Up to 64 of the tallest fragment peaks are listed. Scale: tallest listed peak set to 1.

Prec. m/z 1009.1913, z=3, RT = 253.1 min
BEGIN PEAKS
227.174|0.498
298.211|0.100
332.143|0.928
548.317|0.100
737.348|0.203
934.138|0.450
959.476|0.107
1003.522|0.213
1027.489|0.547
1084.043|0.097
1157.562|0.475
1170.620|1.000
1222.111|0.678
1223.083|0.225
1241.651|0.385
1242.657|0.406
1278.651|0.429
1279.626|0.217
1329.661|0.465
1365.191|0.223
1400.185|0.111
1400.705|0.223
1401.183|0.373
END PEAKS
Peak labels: 737.348 = y6, 1027.489 = y18++, 1084.043 = y19++, 1157.562 = y20++, 1222.111 = y21++, 1278.651 = y22++, 1400.185 = y25++, 227.174 = b2, 298.211 = b3, 1003.522 = precursor-NH3+++
ID: LLAATIEFLHTATLLHDDVVDMSGMRR
Certainty: 0.90
Elemental formula: C132H217N37O40S2
Calculated monoisotopic mass: 3024.5525 Da
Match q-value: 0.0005
Source protein: Octaprenyl diphosphate synthase (ispB, Q88Q11)
Protein positions: 68-94
Protein's organism: Pseudomonas putida

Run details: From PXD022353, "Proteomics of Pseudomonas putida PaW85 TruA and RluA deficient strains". The specimen is from Pseudomonas putida KT2440. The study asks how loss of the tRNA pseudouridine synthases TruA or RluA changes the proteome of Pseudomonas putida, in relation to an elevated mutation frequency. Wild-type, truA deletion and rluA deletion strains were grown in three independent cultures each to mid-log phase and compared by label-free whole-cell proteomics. Recorded for this sample: strain: PaW85 (KT2440 isogenic); material: whole cells; genotype: rluA deletion; medium: M9 glucose + casamino acids; time: mid-log phase. The digest was prepared with trypsin. Measured on LTQ Orbitrap XL.